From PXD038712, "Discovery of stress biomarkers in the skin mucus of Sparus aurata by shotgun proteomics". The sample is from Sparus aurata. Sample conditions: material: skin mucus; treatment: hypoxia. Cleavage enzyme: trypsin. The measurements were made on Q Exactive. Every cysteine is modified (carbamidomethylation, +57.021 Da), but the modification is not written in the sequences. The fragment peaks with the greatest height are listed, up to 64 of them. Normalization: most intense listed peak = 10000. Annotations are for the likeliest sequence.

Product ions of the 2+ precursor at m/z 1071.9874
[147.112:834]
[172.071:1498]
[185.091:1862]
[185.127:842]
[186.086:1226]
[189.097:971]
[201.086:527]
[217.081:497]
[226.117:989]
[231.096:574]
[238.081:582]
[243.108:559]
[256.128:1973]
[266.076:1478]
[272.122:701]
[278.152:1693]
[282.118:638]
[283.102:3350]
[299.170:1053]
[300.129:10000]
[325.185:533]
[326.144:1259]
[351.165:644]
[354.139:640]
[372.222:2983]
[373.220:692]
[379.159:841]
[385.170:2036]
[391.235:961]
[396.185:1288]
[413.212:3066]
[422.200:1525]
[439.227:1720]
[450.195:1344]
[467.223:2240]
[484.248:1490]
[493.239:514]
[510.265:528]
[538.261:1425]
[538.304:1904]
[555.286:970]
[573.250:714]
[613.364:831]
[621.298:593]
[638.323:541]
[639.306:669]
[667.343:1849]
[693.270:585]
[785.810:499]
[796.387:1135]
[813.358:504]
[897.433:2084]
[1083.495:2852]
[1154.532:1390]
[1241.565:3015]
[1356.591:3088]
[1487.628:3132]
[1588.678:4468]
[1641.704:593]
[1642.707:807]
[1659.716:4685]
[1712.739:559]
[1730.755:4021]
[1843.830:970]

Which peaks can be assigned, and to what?
147.112 is y1; 278.152 is y2; 391.235 is y3; 538.304 is y4; 667.343 is y5; 796.387 is y6; 897.433 is y7; 1083.495 is y9; 1154.532 is y10; 1241.565 is y11; 1356.591 is y12; 1487.628 is y13; 1588.678 is y14; 1659.716 is y15; 1730.755 is y16; 1843.830 is y17; 172.071 is b2; 300.129 is b3; 413.212 is b4; 484.248 is b5; 555.286 is b6; 1641.704 is y15-H2O; 1712.739 is y16-H2O; 282.118 is b3-H2O; 283.102 is b3-NH3; 396.185 is b4-NH3; 467.223 is b5-NH3; 538.261 is b6-NH3; 638.323 is b7-H2O; 639.306 is b7-NH3; 185.127 is internal LA; 186.086 is internal GQ; 231.096 is internal ET; 299.170 is internal GQL; 1642.707 is y15-H2O isotope

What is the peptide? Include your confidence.
1. NGQLAATMDSAGETEEFIMK (prob. 0.99)

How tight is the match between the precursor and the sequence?
The deviation from the calculated m/z of 1071.9877 is -0.3 ppm.